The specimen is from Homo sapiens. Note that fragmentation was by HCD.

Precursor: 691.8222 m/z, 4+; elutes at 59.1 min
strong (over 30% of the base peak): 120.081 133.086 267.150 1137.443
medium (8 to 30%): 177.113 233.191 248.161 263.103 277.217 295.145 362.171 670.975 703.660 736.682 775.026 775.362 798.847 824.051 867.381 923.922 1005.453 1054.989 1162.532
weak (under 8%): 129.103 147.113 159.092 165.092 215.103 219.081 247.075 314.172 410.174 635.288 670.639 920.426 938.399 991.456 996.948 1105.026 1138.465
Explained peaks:
y1 +K 147.113
y7 938.399
y13++ 798.847
y14++ +H 867.381
y15++ +I 923.922
y16++ +Y 1005.453
y16+++ 670.639
y17++ +V 1054.989
y17+++ 703.660
y18+++ +V 736.682
y19+++ +D 775.026
y20+++ +F 824.051
b2 +FF 295.145
y1-H2O 129.103
y16-NH3++ 996.948
a2 267.150
internal-DV 215.103
internal-MS 219.081
internal-FD 263.103
internal-DVV 314.172
internal-FDV 362.171
internal-FFD 410.174
immonium F 120.081
immonium W 159.092
y16+++ isotope 670.975
y19+++ isotope 775.362
Suggested sequence: FFFDVVYIHNGTEEKEEEMSWK
Probability correct: 90%
Modifications: none
Chemical formula: C128H178N28O39S
Calculated monoisotopic mass: 2763.2527 Da
Protein: BRISC and BRCA1-A complex member 1 (BABAM1, Q9NWV8)
Location: 241-262
Neutral mass: 2763.260 Da
Order not shown by the fragments: N10-K15, E16-W21